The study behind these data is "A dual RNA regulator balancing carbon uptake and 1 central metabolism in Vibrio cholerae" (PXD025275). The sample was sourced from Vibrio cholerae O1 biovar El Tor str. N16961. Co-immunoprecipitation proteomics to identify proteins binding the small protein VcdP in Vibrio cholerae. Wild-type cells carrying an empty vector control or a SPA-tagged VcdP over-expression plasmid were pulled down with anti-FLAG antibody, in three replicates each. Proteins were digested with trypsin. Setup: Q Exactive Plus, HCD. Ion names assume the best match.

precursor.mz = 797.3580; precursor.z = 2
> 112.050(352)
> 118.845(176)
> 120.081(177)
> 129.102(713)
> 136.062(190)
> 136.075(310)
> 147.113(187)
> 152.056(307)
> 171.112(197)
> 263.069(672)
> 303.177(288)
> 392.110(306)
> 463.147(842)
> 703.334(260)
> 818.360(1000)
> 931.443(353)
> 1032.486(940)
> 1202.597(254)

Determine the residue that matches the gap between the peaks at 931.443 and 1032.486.
Delta = 101.043; match: threonine (T) (residue mass 101.048).

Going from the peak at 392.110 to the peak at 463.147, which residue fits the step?
The gap comes to 71.037. The residue that fits is alanine (A), residue mass 71.037.

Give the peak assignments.
303.18: y2 +QR, 703.33: y6, 818.36: y7 +N(+0.98), 931.44: y8 +I, 1032.49: y9 +T, 1202.60: y11 +AV, 263.07: b2 +DM(+15.99), 392.11: b3 +E, 463.15: b4 +A, 171.11: int. AV

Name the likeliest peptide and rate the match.
DM(+15.99)EAVTIN(+0.98)GDLDQR 0.99

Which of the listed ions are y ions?
y2, y6, y7, y8, y9 and y11.

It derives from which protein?
Cysteine desulfurase IscS (iscS, Q9KTY2), residues 283 to 296.